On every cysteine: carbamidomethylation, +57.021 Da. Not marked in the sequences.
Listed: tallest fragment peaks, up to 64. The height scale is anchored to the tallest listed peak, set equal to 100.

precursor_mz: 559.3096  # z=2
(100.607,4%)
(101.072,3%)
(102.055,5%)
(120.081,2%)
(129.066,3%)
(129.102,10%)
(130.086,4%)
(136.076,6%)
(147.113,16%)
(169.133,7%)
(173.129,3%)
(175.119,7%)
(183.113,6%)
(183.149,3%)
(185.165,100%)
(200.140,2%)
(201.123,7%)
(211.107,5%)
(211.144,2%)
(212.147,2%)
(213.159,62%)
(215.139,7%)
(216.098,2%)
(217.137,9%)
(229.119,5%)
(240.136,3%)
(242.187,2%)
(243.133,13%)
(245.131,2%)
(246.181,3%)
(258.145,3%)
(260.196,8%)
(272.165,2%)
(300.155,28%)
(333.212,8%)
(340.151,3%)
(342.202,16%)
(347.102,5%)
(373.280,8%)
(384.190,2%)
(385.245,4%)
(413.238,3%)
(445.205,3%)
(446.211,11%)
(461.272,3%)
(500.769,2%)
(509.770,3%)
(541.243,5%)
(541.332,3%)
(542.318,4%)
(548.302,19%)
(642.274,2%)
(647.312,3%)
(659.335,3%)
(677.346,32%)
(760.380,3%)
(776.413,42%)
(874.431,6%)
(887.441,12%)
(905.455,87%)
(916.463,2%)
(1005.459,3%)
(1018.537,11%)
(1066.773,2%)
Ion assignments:
147.113	y1 +K
246.181	y2 +V
333.212	y3 +S
461.272	y4 +Q
548.302	y5 +S
677.346	y6 +E
776.413	y7 +V
905.455	y8 +E
1018.537	y9 +L
509.770	y9++
213.159	b2 +VL
342.202	b3 +E
129.102	y1-H2O
130.086	y1-NH3
659.335	y6-H2O
887.441	y8-H2O
500.769	y9-H2O++
185.165	a2
201.123	int(EV-CO)
211.107	int(EV-H2O)
215.139	int(LE-CO)
216.098	int(SQ)
229.119	int(EV)
243.133	int(LE)
101.072	imm Q
102.055	imm E
ID: VLEVESQSVK
How sure: 99%
Mods: none | Monoisotopic mass: 1116.6027 Da | Bonds covered: 9 of 9 | Protein match: peptidylprolyl isomerase (AXG93_2490s1560, A0A176W7I9) | Protein positions: 481-490 | Species: Marchantia polymorpha | Observed mass: 1116.605 Da | Order not shown by the fragments: none

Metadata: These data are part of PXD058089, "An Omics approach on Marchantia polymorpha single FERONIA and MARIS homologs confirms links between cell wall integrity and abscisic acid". The analysed material came from Marchantia polymorpha. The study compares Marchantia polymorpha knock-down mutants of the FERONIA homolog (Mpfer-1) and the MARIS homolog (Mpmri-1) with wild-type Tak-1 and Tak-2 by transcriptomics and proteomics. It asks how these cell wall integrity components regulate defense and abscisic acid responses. The digesting enzyme was trypsin. Precursors were fragmented using HCD; instrument: Q Exactive Plus.